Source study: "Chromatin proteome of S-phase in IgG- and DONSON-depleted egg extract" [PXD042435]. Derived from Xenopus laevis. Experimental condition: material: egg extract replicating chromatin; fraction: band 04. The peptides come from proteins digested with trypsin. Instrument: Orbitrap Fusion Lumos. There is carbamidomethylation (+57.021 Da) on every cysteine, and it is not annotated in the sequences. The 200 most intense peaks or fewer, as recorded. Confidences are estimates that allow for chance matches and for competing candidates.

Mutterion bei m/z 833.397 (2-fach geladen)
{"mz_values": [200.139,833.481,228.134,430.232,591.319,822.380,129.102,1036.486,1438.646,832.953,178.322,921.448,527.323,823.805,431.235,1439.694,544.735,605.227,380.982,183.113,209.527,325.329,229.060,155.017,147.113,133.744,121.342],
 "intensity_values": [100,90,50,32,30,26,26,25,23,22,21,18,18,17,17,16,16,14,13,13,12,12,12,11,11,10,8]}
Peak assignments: {"200.139": "a(2)+", "228.134": "b(2)+", "591.319": "y(5)+", "822.380": "y(7)+", "129.102": "y(1)-H2O+", "1036.486": "y(9)+", "1438.646": "y(13)+", "921.448": "y(8)+", "147.113": "y(1)+"}
First choice: NISSDIDVACPVM[Oxidation]TK (90%)
Calculated mass: 1664.7750 Da | Explained intensity: 47% | Neutral mass: 1664.779 Da | Order not fixed by the main ion series: N1-I2, S3-I6, A9-C10, P11-T14